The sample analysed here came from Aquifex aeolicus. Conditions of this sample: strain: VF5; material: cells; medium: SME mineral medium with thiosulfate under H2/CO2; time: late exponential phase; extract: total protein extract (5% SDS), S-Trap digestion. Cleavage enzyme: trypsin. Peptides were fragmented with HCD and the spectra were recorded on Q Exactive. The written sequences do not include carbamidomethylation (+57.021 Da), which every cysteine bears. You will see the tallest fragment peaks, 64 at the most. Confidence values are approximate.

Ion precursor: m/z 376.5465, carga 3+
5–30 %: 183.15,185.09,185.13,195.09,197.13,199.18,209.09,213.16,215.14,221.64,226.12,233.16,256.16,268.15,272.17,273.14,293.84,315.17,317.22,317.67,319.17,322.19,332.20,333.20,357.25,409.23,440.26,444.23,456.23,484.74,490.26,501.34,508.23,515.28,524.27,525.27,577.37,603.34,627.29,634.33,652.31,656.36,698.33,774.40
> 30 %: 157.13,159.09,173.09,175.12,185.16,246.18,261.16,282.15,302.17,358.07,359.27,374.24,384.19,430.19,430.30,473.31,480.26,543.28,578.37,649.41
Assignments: 246.18 is y2 +VK; 359.27 is y3 +L; 430.30 is y4 +A; 501.34 is y5 +A; 185.13 is b2 +AI; 322.19 is b3 +H; 480.26 is b5 +GT; 627.29 is b6 +M(ox); 698.33 is b7 +A; 634.33 is b7-CH4SO; 157.13 is a2
Candidate peptides:
1. AIHGTM(ox)AALVK 99%
Elemental formula: C49H86N14O14S | Monoisotopic mass: 1126.6169 Da | Mass error: +0.7 ppm | Share of listed intensity explained: 18% | Backbone bonds with an ion: 7 of 10 | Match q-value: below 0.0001 | Taxon: Aquifex aeolicus
Likely co-fragmented peptide: KGEDILVINK [z=3] - 261.16 is y2; 315.17 is b3; 374.24 is y3; 430.19 is b4; 473.31 is y4; 543.28 is b5; 656.36 is b6